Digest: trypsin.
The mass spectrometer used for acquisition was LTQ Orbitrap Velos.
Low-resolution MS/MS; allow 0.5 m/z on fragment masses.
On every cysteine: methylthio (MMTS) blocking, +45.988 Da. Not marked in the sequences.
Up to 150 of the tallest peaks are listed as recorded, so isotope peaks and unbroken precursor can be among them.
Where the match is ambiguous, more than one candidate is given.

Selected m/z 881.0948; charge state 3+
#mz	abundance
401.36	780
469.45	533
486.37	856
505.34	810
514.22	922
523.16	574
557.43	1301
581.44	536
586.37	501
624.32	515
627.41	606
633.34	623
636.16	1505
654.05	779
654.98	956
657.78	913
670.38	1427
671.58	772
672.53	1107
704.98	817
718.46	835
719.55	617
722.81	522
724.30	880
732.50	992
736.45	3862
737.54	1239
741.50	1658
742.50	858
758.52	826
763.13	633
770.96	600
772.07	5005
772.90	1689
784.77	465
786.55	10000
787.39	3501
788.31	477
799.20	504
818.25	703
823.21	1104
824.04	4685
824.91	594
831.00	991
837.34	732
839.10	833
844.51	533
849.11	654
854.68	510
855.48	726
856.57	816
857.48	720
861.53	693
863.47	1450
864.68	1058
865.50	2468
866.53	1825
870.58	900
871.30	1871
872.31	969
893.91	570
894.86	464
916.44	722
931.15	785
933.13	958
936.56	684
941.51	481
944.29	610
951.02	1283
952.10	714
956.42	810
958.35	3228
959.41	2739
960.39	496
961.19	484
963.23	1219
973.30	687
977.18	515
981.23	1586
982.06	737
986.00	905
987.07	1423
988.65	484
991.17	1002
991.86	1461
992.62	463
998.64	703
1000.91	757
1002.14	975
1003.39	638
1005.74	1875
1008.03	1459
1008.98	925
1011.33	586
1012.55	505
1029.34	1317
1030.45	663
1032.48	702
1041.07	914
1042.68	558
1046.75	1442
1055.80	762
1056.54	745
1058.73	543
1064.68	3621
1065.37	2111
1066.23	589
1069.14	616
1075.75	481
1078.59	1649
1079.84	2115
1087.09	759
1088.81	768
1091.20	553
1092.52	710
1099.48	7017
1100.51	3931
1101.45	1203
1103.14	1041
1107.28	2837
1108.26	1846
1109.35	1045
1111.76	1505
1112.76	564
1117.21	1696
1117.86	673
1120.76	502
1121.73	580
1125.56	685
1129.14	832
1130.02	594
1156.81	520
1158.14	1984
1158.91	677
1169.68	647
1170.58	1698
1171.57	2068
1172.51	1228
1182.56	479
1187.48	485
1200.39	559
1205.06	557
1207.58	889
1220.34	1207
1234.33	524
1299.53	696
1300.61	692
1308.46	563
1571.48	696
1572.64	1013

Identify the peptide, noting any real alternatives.
GDLDILKDWCHEAPFNALATPIR (90%)

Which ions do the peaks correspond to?
486.37  y4
514.22  b5
557.43  y5
627.41  b6
670.38  y6
736.45  b12²⁺
741.50  y7
742.50  y7+i
772.07  b13²⁺
823.21  b22³⁺
824.04  y21³⁺
855.48  y8
870.58  b8
893.91  b15²⁺
951.02  b16²⁺
1008.03  y17²⁺
1056.54  b9
1064.68  y18²⁺
1078.59  b19²⁺
1099.48  y10
1100.51  y10+i
1129.14  b20²⁺
1170.58  y11
1187.48  b10-H2O
1299.53  y12
1300.61  y12+i